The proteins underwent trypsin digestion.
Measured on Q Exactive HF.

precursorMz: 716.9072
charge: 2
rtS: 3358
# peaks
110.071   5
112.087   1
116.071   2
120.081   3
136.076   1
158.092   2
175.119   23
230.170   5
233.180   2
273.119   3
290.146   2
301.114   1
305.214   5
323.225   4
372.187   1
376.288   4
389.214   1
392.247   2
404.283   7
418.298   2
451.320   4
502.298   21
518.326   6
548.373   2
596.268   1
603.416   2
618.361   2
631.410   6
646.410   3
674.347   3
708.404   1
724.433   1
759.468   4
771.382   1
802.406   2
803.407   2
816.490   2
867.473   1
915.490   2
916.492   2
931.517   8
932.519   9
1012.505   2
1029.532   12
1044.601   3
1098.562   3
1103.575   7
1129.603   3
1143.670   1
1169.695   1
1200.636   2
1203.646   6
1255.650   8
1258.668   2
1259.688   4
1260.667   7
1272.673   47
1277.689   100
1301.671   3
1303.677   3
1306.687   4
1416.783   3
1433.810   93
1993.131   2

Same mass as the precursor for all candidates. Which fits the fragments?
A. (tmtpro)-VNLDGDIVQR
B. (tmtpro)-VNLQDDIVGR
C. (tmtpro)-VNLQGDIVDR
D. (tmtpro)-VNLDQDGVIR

C, i.e. (tmtpro)-VNLQGDIVDR.

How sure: 99%
Explained peaks:
- 175.119: y1
- 290.146: y2
- 389.214: y3
- 502.298: y4
- 674.347: y6
- 802.406: y7
- 915.490: y8
- 1029.532: y9
- 404.283: b1
- 518.326: b2
- 631.410: b3
- 759.468: b4
- 816.490: b5
- 931.517: b6
- 1044.601: b7
- 1143.670: b8
- 158.092: y1-NH3
- 273.119: y2-NH3
- 372.187: y3-NH3
- 1012.505: y9-NH3
- 376.288: a1
- 603.416: a3
- 301.114: int. QGD
- 112.087: R-NH3 immonium
- 305.214: cleaved tag
- 916.492: y8 13C
- 932.519: b6 13C